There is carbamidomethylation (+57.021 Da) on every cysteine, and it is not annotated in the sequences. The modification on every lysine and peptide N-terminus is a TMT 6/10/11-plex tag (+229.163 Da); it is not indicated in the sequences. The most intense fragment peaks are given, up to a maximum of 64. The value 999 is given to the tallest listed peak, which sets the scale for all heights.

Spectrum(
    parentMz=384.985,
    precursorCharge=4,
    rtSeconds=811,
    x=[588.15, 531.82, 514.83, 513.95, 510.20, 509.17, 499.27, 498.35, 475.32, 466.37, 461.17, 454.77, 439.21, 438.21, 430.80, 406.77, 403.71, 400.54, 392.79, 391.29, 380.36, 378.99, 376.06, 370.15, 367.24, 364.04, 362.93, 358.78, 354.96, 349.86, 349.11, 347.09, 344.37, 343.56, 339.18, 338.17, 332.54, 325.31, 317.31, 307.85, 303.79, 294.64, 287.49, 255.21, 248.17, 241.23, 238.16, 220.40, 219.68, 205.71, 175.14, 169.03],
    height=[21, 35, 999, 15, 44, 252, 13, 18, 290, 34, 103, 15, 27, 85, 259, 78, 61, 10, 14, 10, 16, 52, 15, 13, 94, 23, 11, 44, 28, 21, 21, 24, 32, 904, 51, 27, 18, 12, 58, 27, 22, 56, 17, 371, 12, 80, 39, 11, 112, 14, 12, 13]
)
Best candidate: KGPAHLHYR
Certainty: high, 90%
PTMs: only the fixed ones
Elemental formula: C65[13C]8H115N19[15N]2O15
Monoisotopic mass: 1535.9091 Da
Share of listed intensity explained: 9%
Backbone bonds with an ion: 3 of 8
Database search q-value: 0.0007
Organism: Mus musculus
Explained peaks:
338.17  y2
406.77  b4(2+)
475.32  y3 or b5(2+)
531.82  b6(2+)

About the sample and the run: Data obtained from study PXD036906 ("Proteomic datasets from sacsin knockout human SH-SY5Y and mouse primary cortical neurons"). Biological source: Mus musculus. Digestion protease: trypsin. MS2 fragmentation method: CID. The fragment scans are low resolution (about ±0.5 m/z).